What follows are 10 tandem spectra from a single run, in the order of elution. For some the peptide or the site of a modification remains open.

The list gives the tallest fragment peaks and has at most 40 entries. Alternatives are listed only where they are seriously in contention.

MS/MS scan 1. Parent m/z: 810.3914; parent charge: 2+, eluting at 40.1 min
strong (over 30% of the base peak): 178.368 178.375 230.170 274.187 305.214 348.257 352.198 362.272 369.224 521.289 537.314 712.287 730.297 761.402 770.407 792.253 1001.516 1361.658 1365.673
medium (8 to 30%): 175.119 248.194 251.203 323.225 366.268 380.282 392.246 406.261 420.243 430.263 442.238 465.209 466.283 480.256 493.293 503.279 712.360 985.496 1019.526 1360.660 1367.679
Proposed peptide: (+304.21)-SEPPGSGS(+79.97)PAPPR
P(correct): 75%
Alternatives: (+304.21)-SEPPGS(+79.97)GSPAPPR - 15%
Same sequence; the site is what is uncertain.
Annotated peaks (first sequence):
175.119  y1
369.224  y3
537.314  y5
392.246  b1
521.289  b2
352.198  y3-17
1001.516  y11-98
503.279  b2-18
985.496  b8-98
493.293  a2
761.402  precursor-98^2
305.214  intact tag

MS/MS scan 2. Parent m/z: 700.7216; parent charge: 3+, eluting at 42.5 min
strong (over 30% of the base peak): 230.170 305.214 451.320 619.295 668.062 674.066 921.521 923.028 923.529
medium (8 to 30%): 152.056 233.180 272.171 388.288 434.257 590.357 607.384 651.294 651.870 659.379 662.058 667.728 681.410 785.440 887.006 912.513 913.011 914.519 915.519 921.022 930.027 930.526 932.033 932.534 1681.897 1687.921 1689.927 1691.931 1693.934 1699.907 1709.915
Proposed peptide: (+304.21)-ERS(+79.97)TEK(+304.21)TEK(+304.21)
P(correct): 80%
Alternatives: (+304.21)-ERST(+79.97)EK(+304.21)TEK(+304.21) - 20%
Same sequence; the site is what is uncertain.
Annotated peaks (first sequence):
451.320  y1
681.410  y3
434.257  b1
590.357  b2
659.379  b3-98
668.062  precursor-98^3
305.214  intact tag

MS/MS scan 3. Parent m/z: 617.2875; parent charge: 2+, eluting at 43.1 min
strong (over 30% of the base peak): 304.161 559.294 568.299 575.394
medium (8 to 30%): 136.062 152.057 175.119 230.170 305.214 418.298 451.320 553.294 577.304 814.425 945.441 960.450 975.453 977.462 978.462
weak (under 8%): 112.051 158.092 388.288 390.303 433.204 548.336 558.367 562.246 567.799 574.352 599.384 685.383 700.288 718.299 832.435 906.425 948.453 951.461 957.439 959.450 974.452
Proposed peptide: (+304.21)-ISS(+79.97)EEER
P(correct): 70%
Alternatives: (+304.21)-IS(+79.97)SEEER - 30%
Same sequence; the site is what is uncertain.
Annotated peaks (first sequence):
175.119  y1
304.161  y2
433.204  y3
562.246  y4
418.298  b1
158.092  y1-17
718.299  y6-98
574.352  b3-98
832.435  b5-98
390.303  a1
568.299  precursor-98^2
305.214  intact tag

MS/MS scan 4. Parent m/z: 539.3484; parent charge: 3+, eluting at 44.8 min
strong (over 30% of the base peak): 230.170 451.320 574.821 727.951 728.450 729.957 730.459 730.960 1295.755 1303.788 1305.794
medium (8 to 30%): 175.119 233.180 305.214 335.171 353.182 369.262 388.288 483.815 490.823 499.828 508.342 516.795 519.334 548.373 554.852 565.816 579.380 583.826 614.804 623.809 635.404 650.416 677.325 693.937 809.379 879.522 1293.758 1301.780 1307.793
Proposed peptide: (+304.21)-K(+304.21)TGAAAGK(+304.21)
P(correct): 90%
Annotated peaks:
451.320  y1
508.342  y2
579.380  y3
650.416  y4
879.522  y7
369.262  b1^2
483.815  b4^2
519.334  b5^2
554.852  b6^2
305.214  intact tag

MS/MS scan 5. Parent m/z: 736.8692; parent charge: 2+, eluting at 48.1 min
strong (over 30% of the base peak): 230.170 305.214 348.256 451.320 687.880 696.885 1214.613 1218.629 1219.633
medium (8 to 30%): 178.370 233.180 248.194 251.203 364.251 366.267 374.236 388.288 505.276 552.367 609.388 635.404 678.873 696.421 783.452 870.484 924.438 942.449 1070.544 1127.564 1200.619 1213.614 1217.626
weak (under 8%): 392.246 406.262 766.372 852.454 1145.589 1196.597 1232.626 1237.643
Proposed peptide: (+304.21)-S(+79.97)MSSSGTK(+304.21)
P(correct): 90%
Alternatives: (+304.21)-SMS(+79.97)SSGTK(+304.21) - 5%
Same sequence; the site is what is uncertain.
Annotated peaks (first sequence):
451.320  y1
552.367  y2
609.388  y3
696.421  y4
783.452  y5
870.484  y6
505.276  b2-98
766.372  b5-98
924.438  b7-98
687.880  precursor-98^2
305.214  intact tag

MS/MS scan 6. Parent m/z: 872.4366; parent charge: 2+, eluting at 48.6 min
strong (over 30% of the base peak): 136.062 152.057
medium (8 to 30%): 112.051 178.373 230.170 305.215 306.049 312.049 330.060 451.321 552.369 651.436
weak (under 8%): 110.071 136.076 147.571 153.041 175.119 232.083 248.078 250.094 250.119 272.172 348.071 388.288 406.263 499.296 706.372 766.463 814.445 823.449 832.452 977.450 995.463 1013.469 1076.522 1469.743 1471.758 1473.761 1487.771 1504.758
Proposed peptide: (+304.21)-TSGSS(+79.97)SSDVTK(+304.21)
P(correct): 25%
Alternatives: (+304.21)-TS(+79.97)GSSSSDVTK(+304.21) - 20%; (+304.21)-TSGS(+79.97)SSSDVTK(+304.21) - 20%; (+304.21)-TSGSSSS(+79.97)DVTK(+304.21) - 15%
Same sequence; the site is what is uncertain.
Annotated peaks (first sequence):
451.321  y1
552.369  y2
651.436  y3
766.463  y4
406.263  b1
706.372  b5-98
995.463  b8-98
823.449  precursor-98^2
305.215  intact tag

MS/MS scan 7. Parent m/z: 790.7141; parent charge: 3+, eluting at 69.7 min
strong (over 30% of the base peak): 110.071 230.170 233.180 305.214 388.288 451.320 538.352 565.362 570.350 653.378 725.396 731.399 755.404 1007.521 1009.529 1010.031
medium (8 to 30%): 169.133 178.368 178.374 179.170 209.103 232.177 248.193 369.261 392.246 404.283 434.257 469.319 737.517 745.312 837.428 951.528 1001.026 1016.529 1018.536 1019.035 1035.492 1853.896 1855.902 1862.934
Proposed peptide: (+304.21)-K(+304.21)SLSDS(+79.97)ES(+79.97)DDSK(+304.21)
P(correct): 95%
Annotated peaks:
451.320  y1
538.352  y2
653.378  y3
737.517  b1
369.261  b1^2
469.319  b3^2
570.350  b5^2
837.428  y5-98
305.214  intact tag

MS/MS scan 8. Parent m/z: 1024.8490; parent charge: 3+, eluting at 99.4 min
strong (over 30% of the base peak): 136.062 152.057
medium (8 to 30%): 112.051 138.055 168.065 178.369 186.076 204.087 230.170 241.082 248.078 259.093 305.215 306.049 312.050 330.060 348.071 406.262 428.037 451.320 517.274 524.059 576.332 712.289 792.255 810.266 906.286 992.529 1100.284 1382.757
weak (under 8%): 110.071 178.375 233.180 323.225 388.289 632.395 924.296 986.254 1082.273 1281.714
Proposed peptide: (+304.21)-TTS(+79.97)PDLFESQSLTSASSK(+304.21)PSSAR
P(correct): 50%
Alternatives: (+304.21)-TT(+79.97)SPDLFESQSLTSASSK(+304.21)PSSAR - 5%
Same sequence; the site is what is uncertain.
Annotated peaks (first sequence):
517.274  y5
1281.714  y10
1382.757  y11
406.262  b1
576.332  b3-98
305.215  intact tag

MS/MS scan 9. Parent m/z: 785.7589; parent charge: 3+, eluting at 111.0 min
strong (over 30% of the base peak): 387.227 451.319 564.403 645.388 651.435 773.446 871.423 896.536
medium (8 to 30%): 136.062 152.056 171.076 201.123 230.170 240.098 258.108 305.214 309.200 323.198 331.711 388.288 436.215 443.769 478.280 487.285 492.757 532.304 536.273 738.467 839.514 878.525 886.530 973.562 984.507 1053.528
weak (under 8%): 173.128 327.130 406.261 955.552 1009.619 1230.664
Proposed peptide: (+304.21)-TGS(+79.97)LQLSSTSIGTSSLK(+304.21)
P(correct): 95%
Annotated peaks:
451.319  y1
564.403  y2
651.435  y3
738.467  y4
839.514  y5
896.536  y6
1009.619  y7
406.261  b1
871.423  b5
984.507  b6
878.525  y6-18
532.304  b3-98
645.388  b4-98
773.446  b5-98
886.530  b6-98
973.562  b7-98
1053.528  b7-18
173.128  int(LS-28)
201.123  int(LS)
305.214  intact tag

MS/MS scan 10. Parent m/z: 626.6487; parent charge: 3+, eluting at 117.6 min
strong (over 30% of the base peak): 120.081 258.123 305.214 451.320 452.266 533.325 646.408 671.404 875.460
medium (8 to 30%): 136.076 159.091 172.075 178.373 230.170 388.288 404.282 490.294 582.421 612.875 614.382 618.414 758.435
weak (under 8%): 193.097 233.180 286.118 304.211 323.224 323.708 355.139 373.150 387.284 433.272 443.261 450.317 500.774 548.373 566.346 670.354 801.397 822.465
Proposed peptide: (+304.21)-VELC(+57.02)S(+79.97)FSGYK(+304.21)
P(correct): 98%
Annotated peaks:
451.320  y1
614.382  y2
671.404  y3
758.435  y4
404.282  b1
533.325  b2
646.408  b3
875.460  b5-98
618.414  a3
120.081  imm(F)
136.076  imm(Y)
305.214  intact tag

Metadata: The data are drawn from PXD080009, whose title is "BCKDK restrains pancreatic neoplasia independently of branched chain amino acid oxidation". Sample species: Mus musculus. Mouse pancreas tissue from a KRAS G12D PanIN model was analysed to study the role of BCKDK and BCKDH complex loss in pancreatic neoplasia. Phosphopeptides were enriched and quantified with TMT 16-plex labelling. The sample: material: pancreas tissue; extract: phosphopeptide enrichment (Fe-NTA). Digested with trypsin. The spectra come from Orbitrap Fusion Lumos, and fragmentation was by HCD.